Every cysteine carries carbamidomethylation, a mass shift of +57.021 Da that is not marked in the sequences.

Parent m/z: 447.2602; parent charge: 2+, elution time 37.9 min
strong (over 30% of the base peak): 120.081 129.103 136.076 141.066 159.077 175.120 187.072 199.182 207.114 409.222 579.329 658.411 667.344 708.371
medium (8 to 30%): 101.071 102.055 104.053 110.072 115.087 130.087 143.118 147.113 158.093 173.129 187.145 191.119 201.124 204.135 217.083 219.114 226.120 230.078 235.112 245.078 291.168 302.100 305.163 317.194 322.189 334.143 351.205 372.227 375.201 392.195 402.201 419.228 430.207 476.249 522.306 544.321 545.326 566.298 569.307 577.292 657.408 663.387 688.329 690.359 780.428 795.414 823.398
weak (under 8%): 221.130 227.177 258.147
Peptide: ILTFQGSK
Reliability: 99%
Modified residues: none; Elemental formula: C41H68N10O12; Monoisotopic mass: 892.5018 Da; Backbone bonds with an ion: 6 of 7; Protein: Neuronal cell adhesion molecule (NRCAM, A0A6J2BBU1); Protein positions: 903-910; Taxon: Zalophus californianus; Observed mass: 892.506 Da
Fragment matches: 120.081 (imm F), 667.344 (y6), 129.103 (y1-H2O), 199.182 (a2), 147.113 (y1), 780.428 (y7), 291.168 (y3), 101.071 (imm Q), 566.298 (y5), 402.201 (y4-NH3), 130.087 (y1-NH3), 419.228 (y4), 227.177 (b2)
Looks chimeric with: ADEGISFR [z=2] - 175.120 (y1), 187.072 (b2), 322.189 (y2), 409.222 (y3), 522.306 (y4), 579.329 (y5), 708.371 (y6), 823.398 (y7)

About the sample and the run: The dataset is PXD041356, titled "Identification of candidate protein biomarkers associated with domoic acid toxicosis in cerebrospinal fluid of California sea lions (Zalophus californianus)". Origin (species): Zalophus californianus. Recorded for this sample: material: cerebrospinal fluid; setting: stranded animals in rehabilitation, collected post-mortem. Enzyme used for proteolysis: trypsin. The mass spectrometer was Orbitrap Fusion Lumos.